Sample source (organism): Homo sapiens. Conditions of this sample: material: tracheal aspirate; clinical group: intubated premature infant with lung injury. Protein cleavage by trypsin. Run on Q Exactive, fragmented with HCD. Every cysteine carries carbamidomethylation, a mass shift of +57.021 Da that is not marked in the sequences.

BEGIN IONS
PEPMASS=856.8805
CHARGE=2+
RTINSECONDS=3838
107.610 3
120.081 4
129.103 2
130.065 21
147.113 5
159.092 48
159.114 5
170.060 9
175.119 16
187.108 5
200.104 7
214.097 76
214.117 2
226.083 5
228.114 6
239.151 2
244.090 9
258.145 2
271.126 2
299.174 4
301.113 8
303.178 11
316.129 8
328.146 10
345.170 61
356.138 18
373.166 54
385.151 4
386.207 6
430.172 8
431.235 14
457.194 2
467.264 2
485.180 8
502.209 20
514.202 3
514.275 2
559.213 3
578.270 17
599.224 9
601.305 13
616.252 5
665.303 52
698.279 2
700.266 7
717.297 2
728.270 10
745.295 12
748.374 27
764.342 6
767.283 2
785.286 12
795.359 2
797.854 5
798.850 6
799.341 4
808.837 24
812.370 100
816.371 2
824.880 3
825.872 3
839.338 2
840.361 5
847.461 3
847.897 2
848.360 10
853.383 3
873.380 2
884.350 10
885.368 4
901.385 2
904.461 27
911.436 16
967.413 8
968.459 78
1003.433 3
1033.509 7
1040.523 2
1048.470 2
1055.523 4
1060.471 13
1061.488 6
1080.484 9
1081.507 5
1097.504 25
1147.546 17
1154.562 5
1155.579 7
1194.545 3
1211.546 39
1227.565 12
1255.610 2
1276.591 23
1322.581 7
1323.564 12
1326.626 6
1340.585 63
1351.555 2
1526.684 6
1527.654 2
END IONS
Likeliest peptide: WWENEGVFSM(ox)QQR
Certainty: 99%
Calculated mass: 1711.7413 Da; Precursor error: +3.0 ppm; Share of listed intensity explained: 70%; Cleavages seen: 11 of 12; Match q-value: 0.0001; Protein: Myeloperoxidase (MPO, P05164); Residues: 679-691; Neutral mass: 1711.746 Da; Cleavage: one end was not made by the enzyme; Residues whose order the peaks leave open: none
Annotation:
- Imm-F, 120.081
- Imm-W, 159.092
- y1, 175.119
- EN-H2O internal, 226.083
- EN internal, 244.090
- NEG internal, 301.113
- y2, 303.178
- WE internal, 316.129
- a2, 345.170
- b2, 373.166
- WEN internal, 430.172
- y3, 431.235
- b3, 502.209
- y4-CH4SO, 514.275
- WENE internal, 559.213
- y4, 578.270
- b4-NH3, 599.224
- y5-CH4SO, 601.305
- b4, 616.252
- y5, 665.303
- a5, 717.297
- b5-NH3, 728.270
- b5, 745.295
- y6-CH4SO, 748.374
- b6-NH3, 785.286
- y6, 812.370
- parent-CH4SO 2+, 824.880
- parent-NH3 2+, 848.360
- b7-NH3, 884.350
- b7, 901.385
- y8-CH4SO, 904.461
- y7, 911.436
- y8, 968.459
- y9-CH4SO, 1033.509
- y9-NH3, 1080.484
- y9, 1097.504
- y10-CH4SO, 1147.546
- y10, 1211.546
- y11-CH4SO, 1276.591
- y11-H2O, 1322.581
- y11-NH3, 1323.564
- y11, 1340.585